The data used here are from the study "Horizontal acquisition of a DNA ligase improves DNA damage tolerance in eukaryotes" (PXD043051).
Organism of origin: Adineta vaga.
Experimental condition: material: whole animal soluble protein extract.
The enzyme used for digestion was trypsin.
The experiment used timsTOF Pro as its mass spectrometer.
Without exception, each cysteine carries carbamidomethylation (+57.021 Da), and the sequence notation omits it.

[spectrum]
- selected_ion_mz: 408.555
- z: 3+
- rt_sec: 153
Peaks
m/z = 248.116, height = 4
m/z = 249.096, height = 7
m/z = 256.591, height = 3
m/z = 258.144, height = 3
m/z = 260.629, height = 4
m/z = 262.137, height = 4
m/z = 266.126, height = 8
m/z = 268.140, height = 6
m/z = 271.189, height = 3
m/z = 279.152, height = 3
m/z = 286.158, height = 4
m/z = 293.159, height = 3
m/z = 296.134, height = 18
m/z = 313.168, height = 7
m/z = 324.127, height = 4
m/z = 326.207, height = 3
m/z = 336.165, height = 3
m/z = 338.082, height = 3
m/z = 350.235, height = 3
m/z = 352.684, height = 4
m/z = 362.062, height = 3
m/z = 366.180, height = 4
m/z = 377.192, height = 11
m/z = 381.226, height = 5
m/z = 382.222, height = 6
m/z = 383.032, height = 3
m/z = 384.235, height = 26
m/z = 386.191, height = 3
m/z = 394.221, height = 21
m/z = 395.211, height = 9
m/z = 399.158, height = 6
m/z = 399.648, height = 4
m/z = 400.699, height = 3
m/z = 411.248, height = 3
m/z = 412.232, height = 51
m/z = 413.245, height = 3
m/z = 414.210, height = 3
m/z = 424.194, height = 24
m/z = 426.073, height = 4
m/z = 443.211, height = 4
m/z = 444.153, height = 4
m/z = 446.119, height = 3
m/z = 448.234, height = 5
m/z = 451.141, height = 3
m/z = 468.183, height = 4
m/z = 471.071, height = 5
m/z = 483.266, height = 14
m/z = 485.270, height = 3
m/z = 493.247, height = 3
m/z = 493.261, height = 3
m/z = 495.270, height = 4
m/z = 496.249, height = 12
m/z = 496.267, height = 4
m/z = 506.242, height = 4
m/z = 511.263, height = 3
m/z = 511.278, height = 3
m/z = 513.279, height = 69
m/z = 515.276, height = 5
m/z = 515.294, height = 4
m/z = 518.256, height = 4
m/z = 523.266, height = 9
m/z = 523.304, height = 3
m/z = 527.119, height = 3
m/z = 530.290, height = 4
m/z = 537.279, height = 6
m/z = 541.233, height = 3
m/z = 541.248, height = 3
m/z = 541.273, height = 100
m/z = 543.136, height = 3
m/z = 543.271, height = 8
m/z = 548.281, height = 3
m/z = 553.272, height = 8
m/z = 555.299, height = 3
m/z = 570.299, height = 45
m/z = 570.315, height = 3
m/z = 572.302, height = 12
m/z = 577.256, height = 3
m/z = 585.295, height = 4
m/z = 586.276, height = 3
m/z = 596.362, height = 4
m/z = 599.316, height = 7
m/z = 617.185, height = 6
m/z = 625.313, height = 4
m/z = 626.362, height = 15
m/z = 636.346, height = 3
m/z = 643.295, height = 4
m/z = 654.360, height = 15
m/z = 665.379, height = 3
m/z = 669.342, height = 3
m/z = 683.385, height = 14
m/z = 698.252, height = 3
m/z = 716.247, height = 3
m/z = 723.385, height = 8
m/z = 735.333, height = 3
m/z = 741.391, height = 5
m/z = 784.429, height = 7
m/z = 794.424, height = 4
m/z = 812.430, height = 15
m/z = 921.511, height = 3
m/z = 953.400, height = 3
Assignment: RAPSELSAHQK
Probability correct: 0.99
Close rivals: n/a
Mods: none; Theoretical neutral mass: 1222.6418 Da; Share of listed intensity explained: 60%; Bond coverage: 5 of 10; Measured neutral mass: 1222.643 Da; Order taken from the database: R1-S4, H9-K11
Explained peaks: 483.266 (y4); 570.299 (y5); 683.385 (y6); 412.232 (b4); 541.273 (b5); 654.360 (b6); 741.391 (b7); 812.430 (b8); 258.144 (y2-NH3); 553.272 (y5-NH3); 665.379 (y6-H2O); 394.221 (b4-H2O); 523.266 (b5-H2O); 262.137 (b5-H2O++); 636.346 (b6-H2O); 723.385 (b7-H2O); 794.424 (b8-H2O); 384.235 (a4); 513.279 (a5); 626.362 (a6); 784.429 (a8); 266.126 (internal HQ); 296.134 (internal SAH); 424.194 (internal SAHQ)